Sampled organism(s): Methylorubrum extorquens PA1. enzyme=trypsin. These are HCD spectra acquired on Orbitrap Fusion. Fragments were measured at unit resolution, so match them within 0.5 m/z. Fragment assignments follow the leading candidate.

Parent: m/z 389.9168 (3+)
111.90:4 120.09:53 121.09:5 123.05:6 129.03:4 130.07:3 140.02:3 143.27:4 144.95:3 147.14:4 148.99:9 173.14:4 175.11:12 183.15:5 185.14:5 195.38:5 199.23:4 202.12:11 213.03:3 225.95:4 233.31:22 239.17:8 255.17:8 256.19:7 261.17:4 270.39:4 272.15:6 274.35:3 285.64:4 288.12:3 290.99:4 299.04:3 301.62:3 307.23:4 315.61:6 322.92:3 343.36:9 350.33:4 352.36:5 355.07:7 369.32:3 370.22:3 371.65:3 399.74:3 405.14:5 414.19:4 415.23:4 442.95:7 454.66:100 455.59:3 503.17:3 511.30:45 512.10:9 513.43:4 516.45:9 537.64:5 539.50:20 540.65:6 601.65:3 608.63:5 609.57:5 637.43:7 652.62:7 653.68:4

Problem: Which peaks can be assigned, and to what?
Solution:
175.11,y1 +R
343.36,y3 +AP
539.50,y5 +PV
652.62,y6 +L
454.66,y8++ +VR
511.30,y9++ +I
516.45,b4
255.17,y2-NH3
233.31,a2
120.09,F immonium
540.65,y5 isotope

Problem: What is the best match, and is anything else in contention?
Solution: FIVRLPVAPR
Chance of being right: 0.99
Other candidates: none in contention

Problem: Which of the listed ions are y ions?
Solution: y1, y3, y5, y6, y8 and y9.

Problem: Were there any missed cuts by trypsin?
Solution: The missed-cleavage count is 1, with no cut after R4.

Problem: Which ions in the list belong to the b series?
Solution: b4.